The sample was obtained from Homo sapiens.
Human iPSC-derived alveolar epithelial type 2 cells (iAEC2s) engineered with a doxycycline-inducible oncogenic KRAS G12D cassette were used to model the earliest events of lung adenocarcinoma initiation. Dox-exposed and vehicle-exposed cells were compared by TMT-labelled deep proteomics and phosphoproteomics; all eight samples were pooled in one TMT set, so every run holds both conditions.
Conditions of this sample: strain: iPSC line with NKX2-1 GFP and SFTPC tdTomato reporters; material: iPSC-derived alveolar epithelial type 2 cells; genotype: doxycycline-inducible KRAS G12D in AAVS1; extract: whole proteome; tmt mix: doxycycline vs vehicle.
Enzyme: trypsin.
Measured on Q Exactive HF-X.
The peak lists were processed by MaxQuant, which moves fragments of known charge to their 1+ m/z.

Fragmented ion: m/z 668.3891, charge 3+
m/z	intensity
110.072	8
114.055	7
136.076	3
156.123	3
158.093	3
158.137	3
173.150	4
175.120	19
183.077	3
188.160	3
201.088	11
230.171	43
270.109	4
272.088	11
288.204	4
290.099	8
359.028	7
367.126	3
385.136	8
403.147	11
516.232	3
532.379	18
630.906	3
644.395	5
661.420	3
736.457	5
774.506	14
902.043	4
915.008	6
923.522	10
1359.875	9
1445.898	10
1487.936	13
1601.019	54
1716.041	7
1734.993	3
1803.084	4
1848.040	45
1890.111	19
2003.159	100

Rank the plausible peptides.
[Acetyl]-ASSDIQVK[TMT6plex]ELEK[TMT6plex]R (99%)

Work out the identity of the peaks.
- b1, 114.055
- y1-NH3, 158.093
- y1, 175.120
- b2-H2O, 183.077
- b2, 201.088
- intact tag, 230.171
- b3-H2O, 270.109
- SSD-H2O internal, 272.088
- SSD internal, 290.099
- b4-H2O, 385.136
- b4, 403.147
- b5, 516.232
- y2, 532.379
- y6^2, 630.906
- y3-NH3, 644.395
- y3, 661.420
- y4, 774.506
- y11^2, 902.043
- y7, 1359.875
- y8, 1487.936
- y9, 1601.019
- y10, 1716.041
- y11, 1803.084
- y12, 1890.111
- prec, 2003.159

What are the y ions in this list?
y1, y2, y3, y4, y6, y7, y8, y9, y10, y11 and y12.